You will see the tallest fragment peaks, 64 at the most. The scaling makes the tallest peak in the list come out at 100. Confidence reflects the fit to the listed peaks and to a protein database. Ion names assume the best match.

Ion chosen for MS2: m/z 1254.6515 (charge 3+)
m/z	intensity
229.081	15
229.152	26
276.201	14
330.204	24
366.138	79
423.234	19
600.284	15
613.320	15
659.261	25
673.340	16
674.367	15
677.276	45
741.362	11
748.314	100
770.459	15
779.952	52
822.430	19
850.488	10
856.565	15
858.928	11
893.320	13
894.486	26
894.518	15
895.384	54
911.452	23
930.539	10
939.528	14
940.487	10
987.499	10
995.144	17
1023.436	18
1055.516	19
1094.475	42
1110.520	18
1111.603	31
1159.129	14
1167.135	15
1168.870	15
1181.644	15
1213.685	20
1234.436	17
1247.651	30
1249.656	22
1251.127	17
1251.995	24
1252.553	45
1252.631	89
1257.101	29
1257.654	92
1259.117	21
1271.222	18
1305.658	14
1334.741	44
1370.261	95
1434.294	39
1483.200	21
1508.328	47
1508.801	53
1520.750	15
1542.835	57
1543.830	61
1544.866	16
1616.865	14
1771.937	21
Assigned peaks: {"y20++": 1213.685, "y22++": 1334.741, "y23++": 1370.261, "y24++": 1434.294, "y27++": 1616.865, "b2+": 229.081, "b6+": 677.276, "b7+": 748.314, "b8+": 895.384, "b9+": 1023.436, "b10+": 1094.475, "b6-H2O+": 659.261}
Interpretation: [Acetyl]-ADAETFAFQAEINQLLSLIINTFYSNKEIFLR (90%)
Mods: acetylation on the N-terminus
Formula: C174H265N41O52
Theoretical neutral mass: 3760.9352 Da
Precursor error: -0.7 ppm
Backbone bonds with an ion: 8 of 31
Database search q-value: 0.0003
Neutral mass: 3760.933 Da
Order not fixed by the main ion series: A1-D2, A3-T5, E11-I12, N13-R32

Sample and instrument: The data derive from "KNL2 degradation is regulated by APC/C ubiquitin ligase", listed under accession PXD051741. Sample organism: Arabidopsis thaliana. GS-tagged KNL2 was affinity-purified on IgG magnetic beads from PSB-D cell extracts, separated by SDS-PAGE, and the gel lanes were sliced and digested in-gel with trypsin. Peptides were run on a C18 nanoLC coupled to a maXis plus UHR-QTOF with DDA and CID. Sample details: extract: IgG bead affinity purification, in-gel tryptic digest. The proteins underwent trypsin digestion. Tandem mass spectra were obtained on maXis.